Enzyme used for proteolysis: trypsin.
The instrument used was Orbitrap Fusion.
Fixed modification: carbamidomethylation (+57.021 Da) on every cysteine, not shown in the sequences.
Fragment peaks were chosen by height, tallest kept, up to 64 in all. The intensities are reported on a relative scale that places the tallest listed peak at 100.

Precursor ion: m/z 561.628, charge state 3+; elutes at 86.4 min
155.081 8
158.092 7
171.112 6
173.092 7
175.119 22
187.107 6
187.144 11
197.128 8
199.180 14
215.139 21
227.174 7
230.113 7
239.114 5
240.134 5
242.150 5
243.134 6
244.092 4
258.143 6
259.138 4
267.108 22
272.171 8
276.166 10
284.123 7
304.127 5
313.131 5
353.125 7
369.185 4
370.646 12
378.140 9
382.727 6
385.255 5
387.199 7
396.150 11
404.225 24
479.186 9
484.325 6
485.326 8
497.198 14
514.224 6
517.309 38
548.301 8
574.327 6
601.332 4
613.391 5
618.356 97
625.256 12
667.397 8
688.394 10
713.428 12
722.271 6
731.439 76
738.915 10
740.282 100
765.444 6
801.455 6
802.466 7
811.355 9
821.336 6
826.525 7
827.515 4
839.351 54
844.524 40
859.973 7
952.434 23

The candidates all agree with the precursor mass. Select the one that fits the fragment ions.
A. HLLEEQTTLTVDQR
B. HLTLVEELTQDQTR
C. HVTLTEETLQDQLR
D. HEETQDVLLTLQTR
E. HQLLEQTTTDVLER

Option D: HEETQDVLLTLQTR. In terms of matched b and y ions, the counts are 2 for A, 3 for B, 1 for C, 16 for D and 1 for E.

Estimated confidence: near certain, 99%
Explained peaks: 175.119 -> y1 +R; 276.166 -> y2 +T; 404.225 -> y3 +Q; 517.309 -> y4 +L; 618.356 -> y5 +T; 731.439 -> y6 +L; 844.524 -> y7 +L; 267.108 -> b2 +HE; 396.150 -> b3 +E; 497.198 -> b4 +T; 625.256 -> b5 +Q; 313.131 -> b5++; 740.282 -> b6 +D; 370.646 -> b6++; 839.351 -> b7 +V; 952.434 -> b8 +L; 158.092 -> y1-NH3; 259.138 -> y2-NH3; 387.199 -> y3-NH3; 601.332 -> y5-NH3; 713.428 -> y6-H2O; 378.140 -> b3-H2O; 479.186 -> b4-H2O; 304.127 -> b5-H2O++; 722.271 -> b6-H2O; 821.336 -> b7-H2O; 239.114 -> a2; 811.355 -> a7; 187.144 -> int. LT-CO; 197.128 -> int. LT-H2O; 199.180 -> int. LL-CO; 215.139 -> int. LT; 227.174 -> int. LL; 230.113 -> int. TQ; 242.150 -> int. LQ; 244.092 -> int. QD